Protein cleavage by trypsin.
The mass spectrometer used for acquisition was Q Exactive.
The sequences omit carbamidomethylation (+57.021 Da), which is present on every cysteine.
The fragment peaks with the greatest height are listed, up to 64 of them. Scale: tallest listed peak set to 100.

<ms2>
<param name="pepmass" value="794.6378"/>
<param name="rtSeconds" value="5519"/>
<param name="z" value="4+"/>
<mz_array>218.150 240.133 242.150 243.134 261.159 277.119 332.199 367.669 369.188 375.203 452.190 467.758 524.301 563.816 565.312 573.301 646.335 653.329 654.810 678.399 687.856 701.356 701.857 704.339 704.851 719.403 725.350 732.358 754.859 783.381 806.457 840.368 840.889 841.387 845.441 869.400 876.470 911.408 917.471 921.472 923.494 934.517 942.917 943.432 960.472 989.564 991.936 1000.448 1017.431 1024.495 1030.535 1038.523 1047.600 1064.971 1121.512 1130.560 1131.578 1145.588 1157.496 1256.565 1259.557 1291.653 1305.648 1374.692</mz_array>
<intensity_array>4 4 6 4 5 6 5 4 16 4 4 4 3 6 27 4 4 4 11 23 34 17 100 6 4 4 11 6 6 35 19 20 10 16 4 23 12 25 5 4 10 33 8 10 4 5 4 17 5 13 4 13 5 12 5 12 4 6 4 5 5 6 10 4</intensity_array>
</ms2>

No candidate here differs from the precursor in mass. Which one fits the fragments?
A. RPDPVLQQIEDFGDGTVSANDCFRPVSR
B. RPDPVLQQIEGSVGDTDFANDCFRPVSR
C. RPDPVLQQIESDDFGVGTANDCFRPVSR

Answer A: RPDPVLQQIEDFGDGTVSANDCFRPVSR. The number of matched b and y ions is 20 for A, 12 for B and 12 for C.

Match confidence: 99%
Peak assignments:
| m/z | ion |
|---|---|
| 921.472 | y7 |
| 654.810 | y11 2+ |
| 704.339 | y12 2+ |
| 754.859 | y13 2+ |
| 783.381 | y14 2+ |
| 840.889 | y15 2+ |
| 869.400 | y16 2+ |
| 1000.448 | y18 2+ |
| 1064.971 | y19 2+ |
| 1121.512 | y20 2+ |
| 369.188 | b3 |
| 565.312 | b5 |
| 678.399 | b6 |
| 806.457 | b7 |
| 934.517 | b8 |
| 467.758 | b8 2+ |
| 1047.600 | b9 |
| 524.301 | b9 2+ |
| 1291.653 | b11 |
| 646.335 | b11 2+ |
| 991.936 | y18-NH3 2+ |
| 917.471 | b8-NH3 |
| 841.387 | y15 2+ iso1 |
Further peaks fit a co-eluting peptide: WAADTGATDAGIEVLADADGSFTK/3 at m/z 794.71, with y7 725.350, y8 840.368, y9 911.408, b11 1017.431, y10 1024.495, b13 1259.557